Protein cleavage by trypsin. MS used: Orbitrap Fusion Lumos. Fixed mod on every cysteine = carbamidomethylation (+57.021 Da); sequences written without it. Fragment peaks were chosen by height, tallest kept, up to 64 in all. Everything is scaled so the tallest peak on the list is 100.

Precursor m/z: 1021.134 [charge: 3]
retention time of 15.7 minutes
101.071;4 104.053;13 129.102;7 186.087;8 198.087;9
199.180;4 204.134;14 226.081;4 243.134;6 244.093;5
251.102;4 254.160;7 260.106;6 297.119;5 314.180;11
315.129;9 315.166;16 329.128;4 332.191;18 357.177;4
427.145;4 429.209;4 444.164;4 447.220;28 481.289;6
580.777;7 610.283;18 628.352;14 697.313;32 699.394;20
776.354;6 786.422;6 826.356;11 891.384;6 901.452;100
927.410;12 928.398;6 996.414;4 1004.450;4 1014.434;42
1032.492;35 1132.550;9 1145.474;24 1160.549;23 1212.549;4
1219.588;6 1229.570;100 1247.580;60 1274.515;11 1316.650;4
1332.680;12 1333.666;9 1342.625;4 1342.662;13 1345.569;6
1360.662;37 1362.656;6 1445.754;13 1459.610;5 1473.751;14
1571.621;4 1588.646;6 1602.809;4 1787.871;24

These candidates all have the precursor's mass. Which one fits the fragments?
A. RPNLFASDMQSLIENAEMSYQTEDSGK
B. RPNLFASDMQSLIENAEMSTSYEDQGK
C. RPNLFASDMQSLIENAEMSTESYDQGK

C, i.e. RPNLFASDMQSLIENAEMSTESYDQGK. Matches among the b and y ions: 22 for A, 25 for B and 27 for C.

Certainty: 99%
Marked peaks:
b11-H2O: 1229.570
b8: 901.452
b11: 1247.580
y9: 1014.434
b12: 1360.662
b9: 1032.492
y6: 697.313
y4: 447.220
y10: 1145.474
b16: 1787.871
b10: 1160.549
b6: 699.394
y5: 610.283
y3: 332.191
y3-NH3: 315.166
b5: 628.352
b13: 1473.751
y2: 204.134
b12-H2O: 1342.662
a13: 1445.754
immonium M: 104.053
y8: 927.410
y7: 826.356
y11: 1274.515
y3-H2O: 314.180
a10: 1132.550
int(ENA): 315.129
int(NA): 186.087
b2: 254.160
b10(2+): 580.777
y1-H2O: 129.102
y14: 1588.646
b7: 786.422
int(IE): 243.134
b4: 481.289
y12: 1345.569
int(MQ): 260.106
a11: 1219.588
int(EN): 244.093
y13: 1459.610
int(ENA-H2O): 297.119
int(SY): 251.102
b14: 1602.809
int(EN-H2O): 226.081
y4-H2O: 429.209
y14-NH3: 1571.621
immonium Q: 101.071
y9-H2O: 996.414
int(IEN): 357.177